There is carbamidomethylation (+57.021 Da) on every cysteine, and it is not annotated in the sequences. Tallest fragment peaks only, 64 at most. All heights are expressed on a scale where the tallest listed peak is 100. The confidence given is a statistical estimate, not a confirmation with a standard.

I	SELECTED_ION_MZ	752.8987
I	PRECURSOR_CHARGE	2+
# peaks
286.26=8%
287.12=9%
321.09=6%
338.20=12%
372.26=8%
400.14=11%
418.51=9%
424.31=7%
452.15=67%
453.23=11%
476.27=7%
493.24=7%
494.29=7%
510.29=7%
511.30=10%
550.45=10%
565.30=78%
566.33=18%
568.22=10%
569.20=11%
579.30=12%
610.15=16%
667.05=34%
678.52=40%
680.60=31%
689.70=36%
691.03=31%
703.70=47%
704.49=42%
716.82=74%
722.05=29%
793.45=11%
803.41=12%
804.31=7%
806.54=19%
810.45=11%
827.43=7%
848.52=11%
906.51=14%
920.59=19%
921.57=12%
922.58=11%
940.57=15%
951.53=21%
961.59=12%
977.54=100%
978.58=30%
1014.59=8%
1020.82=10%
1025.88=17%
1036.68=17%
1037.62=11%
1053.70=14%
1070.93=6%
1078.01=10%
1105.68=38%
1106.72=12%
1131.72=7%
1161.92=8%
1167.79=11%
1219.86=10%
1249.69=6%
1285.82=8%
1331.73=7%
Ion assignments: y2+ 338.20, y3+ 452.15, y4+ 565.30, y5+ 678.52, y6+ 806.54, y7+ 920.59, y8+ 977.54, y9+ 1105.68, y10++ 610.15, y11++ 667.05, b3+ 287.12, b4+ 400.14, b8+ 827.43, b9+ 940.57, b10+ 1053.70, b11+ 1167.79, y2-NH3+ 321.09, b5-H2O+ 510.29, b5-NH3+ 511.30, b6-NH3+ 568.22, b8-NH3+ 810.45, b10-NH3+ 1036.68, a4+ 372.26, y3+ isotope 453.23, y4+ isotope 566.33, y7+ isotope 921.57, y8+ isotope 978.58, b10-NH3+ isotope 1037.62, y9+ isotope 1106.72
ID: TANLQGNQIINYR
Certainty: 99%
Mods: none
Chemical formula: C64H105N21O21
Error: +2.3 ppm
Intensity explained: 54%
Bonds covered: 10 of 12

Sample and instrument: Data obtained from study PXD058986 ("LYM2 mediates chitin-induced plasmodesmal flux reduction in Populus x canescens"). Species sampled: Populus tremula x Populus alba. Recorded for this sample: strain: INRA 717-1B4; material: leaf; extract: chitin bead affinity pull-down, SDS-PAGE gel slice in-gel tryptic digest. The enzyme used for digestion was trypsin. The measurements were made on LTQ Orbitrap Velos. Expect fragment mass errors of up to 0.5 m/z.